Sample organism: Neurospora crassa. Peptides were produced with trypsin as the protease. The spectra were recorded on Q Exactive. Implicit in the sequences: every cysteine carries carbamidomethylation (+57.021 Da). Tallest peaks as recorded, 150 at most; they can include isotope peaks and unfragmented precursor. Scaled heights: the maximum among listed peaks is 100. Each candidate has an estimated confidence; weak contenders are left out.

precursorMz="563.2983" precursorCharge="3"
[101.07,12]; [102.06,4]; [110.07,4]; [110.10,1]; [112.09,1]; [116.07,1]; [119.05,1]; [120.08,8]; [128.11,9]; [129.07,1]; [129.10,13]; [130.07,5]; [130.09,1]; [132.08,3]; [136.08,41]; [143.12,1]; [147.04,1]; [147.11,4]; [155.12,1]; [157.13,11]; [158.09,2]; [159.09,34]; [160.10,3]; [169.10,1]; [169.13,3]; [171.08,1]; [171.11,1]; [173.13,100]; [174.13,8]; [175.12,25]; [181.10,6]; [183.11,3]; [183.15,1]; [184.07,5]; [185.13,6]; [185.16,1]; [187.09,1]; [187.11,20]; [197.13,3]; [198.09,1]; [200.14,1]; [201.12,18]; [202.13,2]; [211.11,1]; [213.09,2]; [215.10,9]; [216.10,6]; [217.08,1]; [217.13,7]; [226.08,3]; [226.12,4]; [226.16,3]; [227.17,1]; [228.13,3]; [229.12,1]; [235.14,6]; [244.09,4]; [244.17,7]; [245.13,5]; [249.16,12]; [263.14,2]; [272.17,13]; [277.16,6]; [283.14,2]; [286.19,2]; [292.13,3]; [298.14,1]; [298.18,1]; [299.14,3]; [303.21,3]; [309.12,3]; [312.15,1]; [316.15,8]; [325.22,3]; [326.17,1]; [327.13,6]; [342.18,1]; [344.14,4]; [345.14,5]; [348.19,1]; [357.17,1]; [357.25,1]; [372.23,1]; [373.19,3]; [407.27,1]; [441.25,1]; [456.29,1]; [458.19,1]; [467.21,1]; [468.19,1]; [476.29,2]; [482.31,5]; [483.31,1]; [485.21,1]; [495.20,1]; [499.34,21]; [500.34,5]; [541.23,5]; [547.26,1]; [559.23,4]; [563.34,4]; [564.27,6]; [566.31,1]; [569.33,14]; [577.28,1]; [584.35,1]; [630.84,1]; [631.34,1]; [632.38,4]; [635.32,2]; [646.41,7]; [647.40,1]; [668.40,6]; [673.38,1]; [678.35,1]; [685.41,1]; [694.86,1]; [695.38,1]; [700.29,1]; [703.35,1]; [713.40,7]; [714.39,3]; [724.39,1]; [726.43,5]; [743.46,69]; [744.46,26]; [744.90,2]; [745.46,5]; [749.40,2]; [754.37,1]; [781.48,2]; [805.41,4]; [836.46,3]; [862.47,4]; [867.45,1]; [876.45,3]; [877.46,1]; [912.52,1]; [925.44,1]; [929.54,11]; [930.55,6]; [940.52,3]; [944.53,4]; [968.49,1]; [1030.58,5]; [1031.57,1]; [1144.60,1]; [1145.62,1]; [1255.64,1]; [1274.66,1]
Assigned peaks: 102.06: Imm-E, 112.09: Imm-R-NH3, 120.08: Imm-F, 158.09: y1-NH3, 159.09: Imm-W, 160.10: Imm-W+i, 169.13: int. PV-CO, 173.13: a2, 174.13: a2+i, 175.12: y1, 183.11: b2-H2O, 187.11: int. VD-CO, 197.13: int. PV, 198.09: int. NT-H2O, 201.12: b2, 202.13: b2+i, 211.11: int. VE-H2O, 215.10: int. VD, 216.10: int. NT, 217.13: int. PF-CO, 226.08: int. EN-H2O, 229.12: int. VE, 244.09: int. EN, 245.13: int. PF, 286.19: y2-NH3, 298.14: b3-H2O, 303.21: y2, 316.15: b3, 325.22: int. PVK, 327.13: int. ENT-H2O, 342.18: int. PFP, 344.14: int. DVE, 345.14: int. ENT, 372.23: y6^2, 441.25: int. PFPV, 482.31: y4-NH3, 483.31: y4-NH3+i, 499.34: y4, 500.34: y4+i, 646.41: y5, 678.35: y11-NH3^2, 726.43: y6-NH3, 743.46: y6, 744.46: y6+i, 745.46: y6+2i, 912.52: y7-NH3, 929.54: y7, 930.55: y7+i, 1030.58: y8, 1031.57: y8+i
ID: TVDVENTWPFPVKR 0.99
Monoisotopic mass: 1686.8730 Da | Error: +0.1 ppm | Cleavages seen: 9 of 13 | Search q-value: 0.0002 | Organism: Neurospora crassa | Measured neutral mass: 1686.873 Da | Order taken from the database: T1-V2, V4-N6, P11-V12